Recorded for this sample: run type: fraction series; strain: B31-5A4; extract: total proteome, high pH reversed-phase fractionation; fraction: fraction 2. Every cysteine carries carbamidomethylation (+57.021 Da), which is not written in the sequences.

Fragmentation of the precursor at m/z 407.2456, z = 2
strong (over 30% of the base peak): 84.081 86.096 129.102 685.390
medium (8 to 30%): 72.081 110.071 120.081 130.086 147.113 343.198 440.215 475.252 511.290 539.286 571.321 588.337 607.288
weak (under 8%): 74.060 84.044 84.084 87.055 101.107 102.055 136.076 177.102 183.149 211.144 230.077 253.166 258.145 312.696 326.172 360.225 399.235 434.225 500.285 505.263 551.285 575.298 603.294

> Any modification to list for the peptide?
Yes, list deamidation on N4.

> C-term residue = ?
K (lysine).

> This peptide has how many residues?
Length: 7 residues.

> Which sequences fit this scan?
KPLN[Deamidated]NVK [high]

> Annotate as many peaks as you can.
y1 +K	147.113
y3 +NV	360.225
y4 +N[Deamidated]	475.252
y5 +L	588.337
y6 +P	685.390
y6 2+	343.198
y1-H2O	129.102
y1-NH3	130.086
b5-NH3	551.285
a1	101.107
internal PLN[Deamidated]	326.172
internal PLN[Deamidated]N	440.215
internal PLN[Deamidated]NV	539.286
imm V	72.081
imm K-NH3	84.081
imm L/I	86.096
imm N	87.055

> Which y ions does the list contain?
y1, y3, y4, y5 and y6.

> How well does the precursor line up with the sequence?
From the calculated m/z, 407.2451, an error of +1.3 ppm follows.